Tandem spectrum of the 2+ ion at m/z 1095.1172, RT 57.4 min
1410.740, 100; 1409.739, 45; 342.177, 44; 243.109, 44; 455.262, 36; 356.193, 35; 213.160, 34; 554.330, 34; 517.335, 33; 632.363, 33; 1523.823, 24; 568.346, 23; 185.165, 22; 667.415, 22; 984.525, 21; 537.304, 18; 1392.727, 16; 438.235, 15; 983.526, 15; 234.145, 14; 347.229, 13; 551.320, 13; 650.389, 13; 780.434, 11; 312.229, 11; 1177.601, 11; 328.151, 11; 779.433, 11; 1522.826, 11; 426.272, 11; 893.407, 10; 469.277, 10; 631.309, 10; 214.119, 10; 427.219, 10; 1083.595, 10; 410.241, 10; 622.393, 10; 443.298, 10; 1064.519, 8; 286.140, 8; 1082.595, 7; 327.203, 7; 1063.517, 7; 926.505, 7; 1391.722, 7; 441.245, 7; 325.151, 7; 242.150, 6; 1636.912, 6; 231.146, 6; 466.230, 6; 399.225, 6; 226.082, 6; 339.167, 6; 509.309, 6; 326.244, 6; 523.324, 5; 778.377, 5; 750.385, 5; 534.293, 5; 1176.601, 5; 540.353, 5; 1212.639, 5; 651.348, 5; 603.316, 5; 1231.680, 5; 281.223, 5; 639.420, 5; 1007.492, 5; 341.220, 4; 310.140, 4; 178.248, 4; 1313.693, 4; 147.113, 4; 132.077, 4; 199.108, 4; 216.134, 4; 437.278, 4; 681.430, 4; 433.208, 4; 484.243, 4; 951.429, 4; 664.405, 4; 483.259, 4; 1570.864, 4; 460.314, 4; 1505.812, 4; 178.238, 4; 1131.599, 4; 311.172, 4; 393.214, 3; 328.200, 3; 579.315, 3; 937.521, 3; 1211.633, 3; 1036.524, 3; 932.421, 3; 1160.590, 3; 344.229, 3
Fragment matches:
147.113,y1
185.165,a2
213.160,b2
216.134,y2-H2O
234.145,y2
286.140,internal EVG
310.140,internal PTE-H2O
312.229,b3
327.203,internal IVN
328.151,internal PTE
342.177,internal VNQ
347.229,y3
356.193,internal NQI
399.225,internal N[+0.9840]GII
426.272,b4
427.219,internal PTEV
433.208,internal EVGF
455.262,internal IVNQ
460.314,y4
469.277,internal NQII
484.243,internal PTEVG
517.335,y5
537.304,b5-NH3
554.330,b5
631.309,internal PTEVGF
632.363,y6
639.420,a6
650.389,b6-NH3
667.415,b6
779.433,y7
926.505,y8
983.526,y9
1082.595,y10
1211.633,y11
1391.722,y13-H2O
1409.739,y13
1522.826,y14
Assignment: VIVNQIIPTEVGFFN[+0.9840]GIISK (99%)
Mods: deamidation on N15
Formula: C103H165N23O29
Theoretical neutral mass: 2188.2144 Da
Mass error: +2.5 ppm
Matched intensity: 51%
Backbone bonds with an ion: 17 of 19
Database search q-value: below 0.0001
From protein: DNA-directed RNA polymerase subunit beta' (rpoC, A0A2G9IHY2)
Position in protein: 595-614
Measured neutral mass: 2188.220 Da
Residues the ladder does not order: V1-I2, P8-T9

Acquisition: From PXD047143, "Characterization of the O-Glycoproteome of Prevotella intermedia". The specimen is from Prevotella intermedia ATCC 25611 = DSM 20706. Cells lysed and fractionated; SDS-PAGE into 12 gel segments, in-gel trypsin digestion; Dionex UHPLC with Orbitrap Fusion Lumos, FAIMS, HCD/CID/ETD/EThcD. Experimental condition: strain: ATCC 25611. Peptides were produced with trypsin as the protease. The spectra come from Orbitrap Fusion Lumos, and fragmentation was by HCD.